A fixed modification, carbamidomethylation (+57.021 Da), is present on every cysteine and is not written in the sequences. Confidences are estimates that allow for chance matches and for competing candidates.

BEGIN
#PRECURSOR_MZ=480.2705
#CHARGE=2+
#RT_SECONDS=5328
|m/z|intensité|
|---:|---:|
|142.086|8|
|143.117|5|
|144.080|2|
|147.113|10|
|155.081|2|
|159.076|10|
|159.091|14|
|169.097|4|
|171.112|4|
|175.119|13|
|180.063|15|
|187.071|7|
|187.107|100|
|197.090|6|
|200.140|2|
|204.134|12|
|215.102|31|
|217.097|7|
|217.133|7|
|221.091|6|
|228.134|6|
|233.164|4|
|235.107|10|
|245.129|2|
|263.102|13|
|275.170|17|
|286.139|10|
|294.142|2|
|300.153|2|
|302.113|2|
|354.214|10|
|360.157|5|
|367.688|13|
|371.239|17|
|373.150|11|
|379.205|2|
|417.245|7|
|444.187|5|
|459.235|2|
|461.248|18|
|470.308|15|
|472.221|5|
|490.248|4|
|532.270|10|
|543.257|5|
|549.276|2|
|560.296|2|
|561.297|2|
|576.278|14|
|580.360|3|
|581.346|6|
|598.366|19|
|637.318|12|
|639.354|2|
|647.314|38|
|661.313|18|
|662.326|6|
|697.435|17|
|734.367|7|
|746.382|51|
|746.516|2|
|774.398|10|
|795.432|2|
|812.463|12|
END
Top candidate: FDVQVPVR
Estimated confidence: confident, 99%
Calculated monoisotopic mass: 958.5236 Da
Error: +2.9 ppm
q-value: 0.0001
Protein match: histidine kinase (Bd0584, Q6MQ95)
Residues: 255-262
Species: Bdellovibrio bacteriovorus
Residues the ladder does not order: P6-V7
Peak identities:
175.119	y1
235.107	a2
263.102	b2
354.214	y3-NH3
371.239	y3
470.308	y4
472.221	b4-H2O
598.366	y5
697.435	y6
795.432	y7-NH3
812.463	y7
Likely also present: DVVADWAGK (2+), giving y1 147.113, y2 204.134, b2 215.102, y3 275.170, y4 461.248, y5 576.278, y6 647.314, y7 746.382

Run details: Proteolytic enzyme: trypsin. Tandem mass spectra were obtained by HCD.